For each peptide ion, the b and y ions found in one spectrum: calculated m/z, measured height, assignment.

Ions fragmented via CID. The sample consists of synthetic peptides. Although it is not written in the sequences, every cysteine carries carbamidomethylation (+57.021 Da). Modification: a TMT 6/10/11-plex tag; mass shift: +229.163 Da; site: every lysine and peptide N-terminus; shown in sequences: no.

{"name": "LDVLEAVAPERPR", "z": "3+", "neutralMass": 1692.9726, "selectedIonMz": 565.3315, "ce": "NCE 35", "peaks": [[1266.71,6.67,"b10"],[1040.62,10.67,"b8"],[969.58,14.66,"b7"],[895.51,4.00,"y8"],[870.51,62.65,"b6"],[824.47,9.33,"y7"],[799.48,82.67,"b5"],[760.44,20.00,"b12^2+"],[725.41,29.32,"y6"],[711.91,22.67,"b11^2+"],[676.37,28.00,"y12^2+"],[670.43,39.99,"b4"],[654.37,77.34,"y5"],[618.86,38.67,"y11^2+"],[557.35,41.33,"b3"],[512.78,21.34,"y9^2+"],[458.28,57.32,"b2"],[448.26,100.00,"y8^2+"],[428.27,9.33,"y3"],[412.74,12.00,"y7^2+"],[363.21,34.67,"y6^2+"],[343.25,20.00,"b1"],[327.69,41.33,"y5^2+"],[279.16,1.33,"y4^2+"],[272.17,16.00,"y2"],[214.64,22.67,"y3^2+"],[175.12,5.33,"y1"]]}

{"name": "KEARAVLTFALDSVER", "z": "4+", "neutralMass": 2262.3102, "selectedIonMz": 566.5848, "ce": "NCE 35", "peaks": [[936.48,3.00,"y8"],[931.05,3.00,"b13^2+"],[887.53,4.00,"b12^2+"],[830.02,5.00,"b11^2+"],[789.41,12.00,"y7"],[774.43,20.00,"y14^2+"],[773.48,62.99,"b10^2+"],[738.91,9.00,"y13^2+"],[737.96,31.01,"b9^2+"],[718.37,23.00,"y6"],[716.47,4.00,"b2"],[697.07,7.00,"b15^3+"],[664.43,23.00,"b8^2+"],[621.04,10.00,"b13^3+"],[613.90,7.00,"b7^2+"],[605.29,46.00,"y5"],[592.03,50.98,"b12^3+"],[587.43,3.00,"b1"],[557.36,5.00,"b6^2+"],[553.68,10.00,"b11^3+"],[515.99,100.00,"b10^3+"],[507.83,1.00,"b5^2+"],[492.31,38.99,"b9^3+"],[490.26,32.01,"y4"],[472.31,1.00,"b4^2+"],[468.74,2.00,"y8^2+"],[443.29,6.00,"b8^3+"],[409.60,3.00,"b7^3+"],[403.23,5.00,"y3"],[371.91,2.00,"b6^3+"],[359.69,2.00,"y6^2+"],[358.74,4.00,"b2^2+"],[315.21,1.00,"b4^3+"],[304.16,2.00,"y2"],[294.22,1.00,"b1^2+"],[175.12,3.00,"y1"]]}

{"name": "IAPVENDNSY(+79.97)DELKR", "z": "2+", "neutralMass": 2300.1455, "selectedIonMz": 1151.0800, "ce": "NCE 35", "peaks": [[1958.91,11.00,"y14"],[1887.87,20.00,"y13"],[1790.82,13.00,"y12"],[1769.78,2.00,"b13"],[1691.75,3.00,"y11"],[1656.70,6.00,"b12"],[1562.70,13.00,"y10"],[1527.66,33.01,"b11"],[1448.66,16.00,"y9"],[1412.63,2.00,"b10"],[1333.64,68.99,"y8"],[1219.59,8.00,"y7"],[1169.60,2.00,"b9"],[1132.56,18.99,"y6"],[1082.57,12.00,"b8"],[1064.02,17.00,"b14^2+"],[979.96,32.01,"y14^2+"],[968.53,100.00,"b7"],[944.44,24.00,"y13^2+"],[895.91,17.00,"y12^2+"],[889.53,4.00,"y5"],[853.50,11.00,"b6"],[781.86,1.00,"y10^2+"],[774.50,64.99,"y4"],[739.46,24.00,"b5"],[667.32,2.00,"y8^2+"],[645.46,9.00,"y3"],[610.41,10.00,"b4"],[532.38,4.00,"y2"],[511.34,2.00,"b3"],[414.29,23.00,"b2"],[343.25,10.00,"b1"]]}

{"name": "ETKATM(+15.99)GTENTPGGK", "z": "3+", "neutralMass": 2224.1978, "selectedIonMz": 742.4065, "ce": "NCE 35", "peaks": [[1089.57,3.00,"y9"],[1032.55,2.00,"y8"],[989.60,4.00,"b5"],[934.00,3.00,"y14^2+"],[931.50,5.00,"y7"],[925.47,2.00,"b14^2+"],[896.96,2.00,"b13^2+"],[888.56,2.00,"b4"],[883.48,1.00,"y13^2+"],[819.92,60.99,"b11^2+"],[817.52,1.00,"b3"],[802.46,13.00,"y6"],[769.40,26.00,"b10^2+"],[712.38,20.00,"b9^2+"],[688.42,13.00,"y5"],[669.33,1.00,"y11^2+"],[647.86,8.00,"b8^2+"],[597.33,2.00,"b7^2+"],[587.37,100.00,"y4"],[568.82,5.00,"b6^2+"],[495.31,8.00,"b5^2+"],[490.32,9.00,"y3"],[460.26,1.00,"b2"],[444.78,4.00,"b4^2+"],[433.30,4.00,"y2"],[409.26,2.00,"b3^2+"],[376.28,3.00,"y1"],[359.21,3.00,"b1"],[294.19,4.00,"y4^2+"]]}

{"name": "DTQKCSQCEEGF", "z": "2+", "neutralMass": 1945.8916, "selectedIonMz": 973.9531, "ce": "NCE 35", "peaks": [[1602.71,14.00,"y11"],[1501.66,2.00,"y10"],[1373.60,7.00,"y9"],[1306.68,10.00,"b7"],[1178.62,5.00,"b6"],[1091.59,6.00,"b5"],[1016.34,1.00,"y8"],[931.56,10.00,"b4"],[891.41,64.01,"b11^2+"],[862.90,100.00,"b10^2+"],[856.31,2.00,"y7"],[798.38,81.01,"b9^2+"],[751.33,2.00,"y10^2+"],[733.86,25.00,"b8^2+"],[653.84,20.00,"b7^2+"],[641.22,3.00,"y5"],[589.82,5.00,"b6^2+"],[574.30,5.00,"b3"],[446.24,3.00,"b2"],[345.20,11.00,"b1"]]}

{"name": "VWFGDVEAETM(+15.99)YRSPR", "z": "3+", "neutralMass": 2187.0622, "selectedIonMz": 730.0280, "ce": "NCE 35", "peaks": [[1062.55,33.33,"b7"],[1007.48,16.66,"b15^2+"],[930.42,33.33,"y15^2+"],[915.44,16.66,"b13^2+"],[834.43,100.00,"b5"],[678.37,83.35,"y5"],[677.82,50.00,"y11^2+"],[563.77,33.33,"y9^2+"]]}

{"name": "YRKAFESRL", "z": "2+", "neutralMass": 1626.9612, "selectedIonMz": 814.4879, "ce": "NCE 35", "peaks": [[1340.77,2.00,"b7"],[1253.74,37.01,"b6"],[1124.70,3.00,"b5"],[1079.64,4.00,"y7"],[906.59,1.00,"b3"],[748.94,100.00,"b8^2+"],[722.38,3.00,"y6"],[670.89,5.00,"b7^2+"],[651.35,1.00,"y5"],[627.37,5.00,"b6^2+"],[618.37,2.00,"y8^2+"],[562.85,2.00,"b5^2+"],[549.33,3.00,"b2"],[375.24,21.00,"y3"]]}

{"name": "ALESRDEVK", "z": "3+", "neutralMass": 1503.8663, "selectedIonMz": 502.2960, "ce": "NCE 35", "peaks": [[719.41,5.00,"y4"],[630.37,3.00,"b4"],[604.39,7.00,"y3"],[602.84,3.00,"y8^2+"],[565.31,2.00,"b8^2+"],[546.30,1.00,"y7^2+"],[543.33,42.99,"b3"],[515.77,11.00,"b7^2+"],[481.78,100.00,"y6^2+"],[475.34,13.00,"y2"],[451.25,13.00,"b6^2+"],[414.29,5.00,"b2"],[393.74,4.00,"b5^2+"],[376.28,11.00,"y1"],[301.21,3.00,"b1"]]}

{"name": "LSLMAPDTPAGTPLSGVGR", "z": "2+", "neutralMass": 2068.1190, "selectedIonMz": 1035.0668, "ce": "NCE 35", "peaks": [[1895.01,1.00,"b18"],[1726.88,11.00,"y18"],[1639.85,4.00,"y17"],[1526.76,16.00,"y16"],[1395.72,26.00,"y15"],[1384.73,7.00,"b12"],[1324.69,79.00,"y14"],[1283.69,2.00,"b11"],[1227.63,6.00,"y13"],[1226.67,3.00,"b10"],[1112.61,100.00,"y12"],[1058.58,9.00,"b8"],[1011.56,26.00,"y11"],[957.53,79.98,"b7"],[914.51,3.00,"y10"],[843.47,6.00,"y9"],[786.45,2.00,"y8"],[745.45,75.00,"b5"],[685.40,14.00,"y7"],[674.41,62.99,"b4"],[543.37,36.01,"b3"],[475.26,1.00,"y5"],[430.29,18.01,"b2"],[388.23,1.00,"y4"],[343.25,7.00,"b1"]]}

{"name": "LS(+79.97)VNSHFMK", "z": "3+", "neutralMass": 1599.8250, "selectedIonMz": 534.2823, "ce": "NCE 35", "peaks": [[810.40,2.00,"b5"],[791.44,2.00,"y4"],[723.36,13.00,"b4"],[654.38,64.01,"y3"],[629.80,3.00,"y8^2+"],[613.29,6.00,"b8^2+"],[547.77,12.00,"b7^2+"],[546.30,14.00,"y7^2+"],[510.25,8.00,"b2"],[507.32,100.00,"y2"],[474.23,26.00,"b6^2+"],[439.74,12.00,"y5^2+"],[396.23,17.00,"y4^2+"],[376.28,22.00,"y1"],[343.25,2.00,"b1"]]}

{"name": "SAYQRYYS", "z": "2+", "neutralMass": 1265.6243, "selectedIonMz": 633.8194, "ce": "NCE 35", "peaks": [[998.53,1.00,"b6"],[950.44,13.00,"y7"],[879.40,10.00,"y6"],[835.46,2.00,"b5"],[716.34,6.00,"y5"],[679.36,15.00,"b4"],[588.28,4.00,"y4"],[581.30,100.00,"b7^2+"],[551.30,26.00,"b3"],[499.77,29.00,"b6^2+"],[432.18,2.00,"y3"],[418.23,62.99,"b5^2+"],[388.24,12.00,"b2"],[317.20,11.00,"b1"],[269.11,5.00,"y2"]]}

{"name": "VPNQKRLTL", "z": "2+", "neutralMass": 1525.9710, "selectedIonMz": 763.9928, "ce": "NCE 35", "peaks": [[1198.75,100.00,"y8"],[1181.75,16.00,"b6"],[1101.69,2.00,"y7"],[1025.65,2.00,"b5"],[987.65,2.00,"y6"],[859.59,3.00,"y5"],[698.45,24.00,"b8^2+"],[668.39,3.00,"b4"],[647.92,4.00,"b7^2+"],[599.88,68.02,"y8^2+"],[591.38,12.00,"b6^2+"],[540.33,1.00,"b3"],[513.33,1.00,"b5^2+"],[502.33,2.00,"y4"],[329.24,35.01,"b1"]]}

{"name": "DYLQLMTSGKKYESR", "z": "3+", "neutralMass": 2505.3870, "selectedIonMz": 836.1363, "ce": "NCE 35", "peaks": [[1644.91,1.72,"y10"],[1513.87,8.62,"y9"],[1412.83,3.45,"y8"],[1325.79,3.45,"y7"],[1181.61,3.45,"b8"],[1166.64,34.47,"b14^2+"],[1123.13,100.00,"b13^2+"],[1094.58,3.45,"b7"],[1081.61,20.69,"y14^2+"],[1058.61,13.79,"b12^2+"],[1000.07,17.24,"y13^2+"],[993.53,10.35,"b6"],[977.08,5.17,"b11^2+"],[943.53,22.41,"y12^2+"],[911.51,5.17,"y5"],[879.50,12.07,"y11^2+"],[862.49,17.24,"b5"],[822.96,24.13,"y10^2+"],[798.45,5.17,"b10^2+"],[757.44,13.79,"y9^2+"],[749.40,44.82,"b4"],[706.92,10.35,"y8^2+"],[663.40,8.62,"y7^2+"],[634.89,1.72,"y6^2+"],[621.34,17.24,"b3"],[554.26,5.17,"y4"],[508.26,17.24,"b2"],[456.26,8.62,"y5^2+"],[345.20,27.59,"b1"],[262.15,13.79,"y2"]]}